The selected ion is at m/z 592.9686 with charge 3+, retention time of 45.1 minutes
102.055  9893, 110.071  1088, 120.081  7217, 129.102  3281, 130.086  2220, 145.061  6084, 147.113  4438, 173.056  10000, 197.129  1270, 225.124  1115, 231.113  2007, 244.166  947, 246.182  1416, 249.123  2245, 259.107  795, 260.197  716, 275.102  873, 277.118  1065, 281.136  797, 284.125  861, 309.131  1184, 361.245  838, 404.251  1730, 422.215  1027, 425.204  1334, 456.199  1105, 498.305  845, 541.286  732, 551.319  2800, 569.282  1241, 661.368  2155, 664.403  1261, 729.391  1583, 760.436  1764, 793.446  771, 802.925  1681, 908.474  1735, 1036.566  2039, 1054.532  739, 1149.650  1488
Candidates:
1. [+43.0058]-EFGGGHIKDELFGTVK | 0.99
Calculated mass: 1775.8842 Da; Backbone bonds with an ion: 11 of 15; Measured neutral mass: 1775.884 Da; Residues the ladder does not order: G3-H6, G13-T14
Annotated peaks:
b1+: 173.06
immonium E: 102.06
immonium F: 120.08
a1+: 145.06
y1+: 147.11
y1-H2O+: 129.10
y5+: 551.32
y1-NH3+: 130.09
y9+: 1036.57
y8+: 908.47
y4+: 404.25
y15++: 802.93
y14++: 729.39
y10+: 1149.65
y2+: 246.18
y6+: 664.40
int. GGGH: 309.13
immonium H: 110.07
y7+: 793.45

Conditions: organism=Homo sapiens. Recorded for this sample: clinical group: histologically normal; time: adult; material: CD4+ T cells; extract: basic reversed-phase peptide fractionation; method: basic reversed-phase fractionation, LTQ Orbitrap Velos; fraction: 10. Cleaved with trypsin. Fragmented by HCD.